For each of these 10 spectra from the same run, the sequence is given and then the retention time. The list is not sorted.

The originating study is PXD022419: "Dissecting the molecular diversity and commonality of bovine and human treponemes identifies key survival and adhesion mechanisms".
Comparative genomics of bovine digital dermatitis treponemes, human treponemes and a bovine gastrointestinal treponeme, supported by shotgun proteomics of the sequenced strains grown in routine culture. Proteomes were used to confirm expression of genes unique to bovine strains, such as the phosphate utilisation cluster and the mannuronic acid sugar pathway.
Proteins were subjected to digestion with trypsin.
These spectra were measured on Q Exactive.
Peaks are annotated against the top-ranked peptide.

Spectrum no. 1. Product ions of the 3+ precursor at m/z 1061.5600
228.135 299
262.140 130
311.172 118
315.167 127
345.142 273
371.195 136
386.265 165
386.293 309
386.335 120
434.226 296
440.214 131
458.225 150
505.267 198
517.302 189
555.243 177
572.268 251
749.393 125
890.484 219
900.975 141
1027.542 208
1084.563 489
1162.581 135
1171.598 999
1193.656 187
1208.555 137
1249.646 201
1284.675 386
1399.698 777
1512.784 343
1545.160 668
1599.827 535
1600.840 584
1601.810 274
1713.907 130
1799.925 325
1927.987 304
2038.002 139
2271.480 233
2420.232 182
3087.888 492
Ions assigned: 262.140 = y2 +DK, 434.226 = y4 +TA, 890.484 = y8, 1027.542 = y9 +H, 1084.563 = y10 +G, 1171.598 = y11 +S, 1284.675 = y12 +I, 1399.698 = y13 +D, 1512.784 = y14 +L, 1599.827 = y15 +S, 1799.925 = y17 +SL, 1927.987 = y19 +GA, 1249.646 = y24++, 228.135 = b2 +LN, 315.167 = b3 +S, 572.268 = b5 +QE, 505.267 = y9-H2O++, 555.243 = b5-NH3, 345.142 = internal-SQE, 371.195 = internal-QEI, 458.225 = internal-SQEI, 1600.840 = y15 13C
Candidate sequences:
* LNSQEIQSLLEGASLSLDISGHTLELTADK (90%)
Eluted at 89.1 min

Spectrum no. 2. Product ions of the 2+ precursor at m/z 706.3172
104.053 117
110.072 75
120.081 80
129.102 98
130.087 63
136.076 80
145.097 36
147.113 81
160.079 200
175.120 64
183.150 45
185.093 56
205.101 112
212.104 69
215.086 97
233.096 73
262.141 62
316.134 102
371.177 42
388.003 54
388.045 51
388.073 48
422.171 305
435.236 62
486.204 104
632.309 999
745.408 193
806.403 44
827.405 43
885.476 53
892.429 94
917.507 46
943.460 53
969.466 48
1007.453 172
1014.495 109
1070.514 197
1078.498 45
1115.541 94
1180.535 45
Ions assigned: 147.113 = y1 +K, 262.141 = y2 +D, 422.171 = y3 +C[+57.0215], 632.309 = y5 +PI, 892.429 = y7 +M[+15.9949]L, 1007.453 = y8 +D, 1078.498 = y9 +A, 233.096 = b2 +MT, 129.102 = y1-H2O, 130.087 = y1-NH3, 943.460 = y8-CH4SO, 1014.495 = y9-CH4SO, 1115.541 = y10-CH4SO, 215.086 = b2-H2O, 316.134 = b3-H2O, 205.101 = a2, 371.177 = internal-PIC[+57.0215], 486.204 = internal-PIC[+57.0215]D, 104.053 = imm. M
Candidate sequences:
* MTTADM[+15.9949]LPIC[+57.0215]DK (99%)
Eluted at 41.5 min

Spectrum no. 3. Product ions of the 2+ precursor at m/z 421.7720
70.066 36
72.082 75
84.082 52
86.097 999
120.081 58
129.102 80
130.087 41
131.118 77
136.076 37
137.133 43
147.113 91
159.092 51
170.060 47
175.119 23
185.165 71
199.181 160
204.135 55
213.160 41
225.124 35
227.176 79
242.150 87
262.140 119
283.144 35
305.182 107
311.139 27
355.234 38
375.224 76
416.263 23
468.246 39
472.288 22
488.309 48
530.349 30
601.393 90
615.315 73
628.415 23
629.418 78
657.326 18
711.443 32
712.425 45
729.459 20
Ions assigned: 147.113 = y1 +K, 262.140 = y2 +D, 375.224 = y3 +I, 488.309 = y4 +L, 601.393 = y5 +L, 242.150 = b2 +IQ, 355.234 = b3 +L, 129.102 = y1-H2O, 130.087 = y1-NH3, 711.443 = y6-H2O, 712.425 = y6-NH3, 225.124 = b2-NH3, 199.181 = internal-LL-CO, 227.176 = internal-LL, 84.082 = imm. K-NH3, 86.097 = imm. L/I
Candidate sequences:
* IQLLIDK (99%)
Eluted at 45.5 min

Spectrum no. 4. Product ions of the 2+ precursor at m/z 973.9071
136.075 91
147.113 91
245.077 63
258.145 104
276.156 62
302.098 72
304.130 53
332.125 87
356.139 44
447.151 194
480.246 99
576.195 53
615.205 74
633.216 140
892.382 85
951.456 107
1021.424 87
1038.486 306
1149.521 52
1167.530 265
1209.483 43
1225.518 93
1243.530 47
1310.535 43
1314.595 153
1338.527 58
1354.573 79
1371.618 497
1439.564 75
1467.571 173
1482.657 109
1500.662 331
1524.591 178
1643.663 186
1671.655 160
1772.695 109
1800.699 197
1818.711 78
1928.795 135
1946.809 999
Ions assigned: 147.113 = y1 +K, 276.156 = y2 +E, 480.246 = y4 +GF, 951.456 = y8, 1038.486 = y9 +S, 1167.530 = y10 +E, 1314.595 = y11 +F, 1371.618 = y12 +G, 1500.662 = y13 +E, 332.125 = b3 +[-17.0265]-QGY, 447.151 = b4 +D, 576.195 = b5 +E, 633.216 = b6 +G, 1209.483 = b11, 1338.527 = b12 +E, 1467.571 = b13 +E, 1524.591 = b14 +G, 1671.655 = b15 +F, 1800.699 = b16 +E, 258.145 = y2-H2O, 1149.521 = y10-H2O, 1482.657 = y13-H2O, 615.205 = b6-H2O, 304.130 = a3, 1310.535 = a12, 1439.564 = a13, 1643.663 = a15, 1772.695 = a16, 1946.809 = precursor, 245.077 = internal-DE, 302.098 = internal-DEG, 136.075 = imm. Y
Candidate sequences:
* [-17.0265]-QGYDEGFESGREEGFEK (99%)
Eluted at 46.7 min

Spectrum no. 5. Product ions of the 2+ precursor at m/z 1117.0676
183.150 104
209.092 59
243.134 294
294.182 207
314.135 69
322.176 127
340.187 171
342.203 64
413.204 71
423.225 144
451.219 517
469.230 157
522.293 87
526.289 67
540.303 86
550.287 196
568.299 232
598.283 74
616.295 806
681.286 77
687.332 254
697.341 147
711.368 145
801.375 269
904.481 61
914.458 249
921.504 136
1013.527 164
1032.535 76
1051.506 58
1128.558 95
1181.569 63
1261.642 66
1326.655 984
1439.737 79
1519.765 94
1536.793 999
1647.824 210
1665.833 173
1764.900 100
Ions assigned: 616.295 = y5, 687.332 = y6 +A, 801.375 = y7 +N, 914.458 = y8 +L, 1013.527 = y9 +V, 1128.558 = y10 +D, 1326.655 = y12 +PT, 1439.737 = y13 +L, 1536.793 = y14 +P, 1665.833 = y15 +E, 1764.900 = y16 +V, 340.187 = b3 +EPI, 469.230 = b4 +E, 568.299 = b5 +V, 697.341 = b6 +E, 598.283 = y5-H2O, 711.368 = y13-H2O++, 1519.765 = y14-NH3, 1647.824 = y15-H2O, 209.092 = b2-H2O, 322.176 = b3-H2O, 451.219 = b4-H2O, 550.287 = b5-H2O, 540.303 = a5, 243.134 = internal-IE, 314.135 = internal-PTD, 342.203 = internal-IEV, 413.204 = internal-PTDV, 526.289 = internal-PTDVL
Candidate sequences:
* EPIEVEPLPTDVLNAPQDEK (99%)
Eluted at 61.9 min

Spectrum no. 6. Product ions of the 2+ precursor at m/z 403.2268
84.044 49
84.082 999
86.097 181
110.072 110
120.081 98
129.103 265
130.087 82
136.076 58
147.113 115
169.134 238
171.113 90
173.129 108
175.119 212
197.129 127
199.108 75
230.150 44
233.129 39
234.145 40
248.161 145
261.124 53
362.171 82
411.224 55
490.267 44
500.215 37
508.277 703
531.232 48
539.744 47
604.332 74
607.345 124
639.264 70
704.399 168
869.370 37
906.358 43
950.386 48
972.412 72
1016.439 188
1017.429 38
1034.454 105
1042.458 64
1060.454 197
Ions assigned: 147.113 = y1 +K, 248.161 = y2 +T, 411.224 = y3 +Y, 508.277 = y4 +P, 607.345 = y5 +V, 704.399 = y6 +P, 199.108 = b2 +TP, 129.103 = y1-H2O, 130.087 = y1-NH3, 230.150 = y2-H2O, 490.267 = y4-H2O, 171.113 = a2, 362.171 = internal-PYT, 84.082 = imm. K-NH3, 136.076 = imm. Y
Candidate sequences:
* TPVPYTK (99%)
Eluted at 24.6 min

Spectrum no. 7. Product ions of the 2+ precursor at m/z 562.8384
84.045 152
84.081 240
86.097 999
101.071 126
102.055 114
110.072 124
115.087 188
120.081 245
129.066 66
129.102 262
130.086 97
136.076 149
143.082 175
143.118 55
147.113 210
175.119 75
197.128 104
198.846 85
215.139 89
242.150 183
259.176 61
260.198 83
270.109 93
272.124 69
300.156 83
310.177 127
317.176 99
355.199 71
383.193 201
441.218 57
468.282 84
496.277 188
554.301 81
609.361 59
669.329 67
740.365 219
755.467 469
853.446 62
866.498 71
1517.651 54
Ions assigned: 147.113 = y1 +K, 260.198 = y2 +I, 755.467 = y7, 129.066 = b2 +AG, 242.150 = b3 +L, 129.102 = y1-H2O, 130.086 = y1-NH3, 866.498 = y8-NH3, 101.071 = a2, 270.109 = internal-PGD, 383.193 = internal-PGDL, 496.277 = internal-PGDLI, 609.361 = internal-PGDLII, 84.045 = imm. Q-NH3, 84.081 = imm. K-NH3, 86.097 = imm. L/I
Candidate sequences:
* AGLQPGDLIIK (99%)
Likely co-fragmented peptide: AAELADLMYK, 2+, precursor 562.79. Ions: 143.082 = b2, 272.124 = b3, 310.177 = y2, 441.218 = y3, 554.301 = y4, 669.329 = y5, 740.365 = y6, 853.446 = y7
Eluted at 52.5 min

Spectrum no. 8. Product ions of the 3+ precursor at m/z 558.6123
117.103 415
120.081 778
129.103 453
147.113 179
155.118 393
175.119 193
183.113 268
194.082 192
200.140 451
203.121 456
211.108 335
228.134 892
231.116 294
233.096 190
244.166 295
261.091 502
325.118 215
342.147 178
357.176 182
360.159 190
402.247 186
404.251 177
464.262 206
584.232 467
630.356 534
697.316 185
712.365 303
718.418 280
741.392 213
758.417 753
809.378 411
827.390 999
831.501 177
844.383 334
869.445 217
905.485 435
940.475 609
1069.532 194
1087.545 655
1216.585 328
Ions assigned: 147.113 = y1 +K, 244.166 = y2 +P, 712.365 = y6, 827.390 = y7 +D, 940.475 = y8 +I, 1087.545 = y9 +F, 1216.585 = y10 +E, 228.134 = b2 +VQ, 129.103 = y1-H2O, 464.262 = y4-H2O, 809.378 = y7-H2O, 1069.532 = y9-H2O, 211.108 = b2-NH3, 200.140 = a2, 203.121 = internal-VM-CO, 231.116 = internal-VM, 233.096 = internal-ME-CO, 261.091 = internal-ME, 342.147 = internal-VME-H2O, 360.159 = internal-VME, 120.081 = imm. F
Candidate sequences:
* VQVMEFIDTEHTPK (99%)
Likely co-fragmented peptide: NPFQLDNIR, 2+, precursor 558.79. Ions: 175.119 = y1, 402.247 = y3, 630.356 = y5, 758.417 = y6, 905.485 = y7
Eluted at 49.3 min

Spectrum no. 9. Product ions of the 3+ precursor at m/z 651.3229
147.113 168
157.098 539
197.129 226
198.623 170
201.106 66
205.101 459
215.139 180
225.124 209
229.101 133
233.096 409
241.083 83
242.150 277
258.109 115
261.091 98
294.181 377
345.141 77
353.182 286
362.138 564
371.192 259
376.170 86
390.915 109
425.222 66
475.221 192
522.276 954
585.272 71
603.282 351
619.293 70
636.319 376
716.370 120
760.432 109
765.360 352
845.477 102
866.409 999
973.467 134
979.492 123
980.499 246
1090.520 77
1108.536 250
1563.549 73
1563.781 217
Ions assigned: 147.113 = y1 +K, 294.181 = y2 +F, 425.222 = y3 +M, 522.276 = y4 +P, 636.319 = y5 +N, 765.360 = y6 +E, 866.409 = y7 +T, 979.492 = y8 +L, 1108.536 = y9 +E, 233.096 = b2 +TM, 362.138 = b3 +E, 475.221 = b4 +I, 603.282 = b5 +Q, 716.370 = b6 +L, 973.467 = b8 +QE, 619.293 = y5-NH3, 1090.520 = y9-H2O, 585.272 = b5-H2O, 205.101 = a2, 197.129 = internal-LT-H2O, 201.106 = internal-PM-CO, 215.139 = internal-LT, 229.101 = internal-PM, 242.150 = internal-IQ, 258.109 = internal-QE, 261.091 = internal-ME, 345.141 = internal-TEN, 353.182 = internal-EIQ-H2O, 371.192 = internal-EIQ, 376.170 = internal-PMF
Candidate sequences:
* TMEIQLQELTENPMFK (99%)
Eluted at 71.2 min

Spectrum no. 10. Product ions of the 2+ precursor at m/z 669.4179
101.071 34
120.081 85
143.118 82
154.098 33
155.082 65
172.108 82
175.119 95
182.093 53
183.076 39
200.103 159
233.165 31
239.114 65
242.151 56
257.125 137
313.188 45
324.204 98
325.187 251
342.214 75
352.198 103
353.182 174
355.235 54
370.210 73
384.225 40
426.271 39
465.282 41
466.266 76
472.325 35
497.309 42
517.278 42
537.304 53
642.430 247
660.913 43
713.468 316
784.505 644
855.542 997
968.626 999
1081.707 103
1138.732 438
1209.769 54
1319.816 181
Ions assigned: 175.119 = y1 +R, 472.325 = y4 +IAL, 642.430 = y6 +GL, 713.468 = y7 +A, 784.505 = y8 +A, 855.542 = y9 +A, 968.626 = y10 +L, 1081.707 = y11 +I, 1138.732 = y12 +G, 1209.769 = y13 +A, 200.103 = b2 +QA, 257.125 = b3 +G, 370.210 = b4 +I, 342.214 = y3-NH3, 182.093 = b2-H2O, 183.076 = b2-NH3, 239.114 = b3-H2O, 352.198 = b4-H2O, 353.182 = b4-NH3, 465.282 = b5-H2O, 466.266 = b5-NH3, 537.304 = b6-NH3, 101.071 = a1, 172.108 = a2, 242.151 = internal-AGI, 313.188 = internal-AAGL, 355.235 = internal-AGIL
Candidate sequences:
* QAGILAAAGLIALR (99%)
Eluted at 68.9 min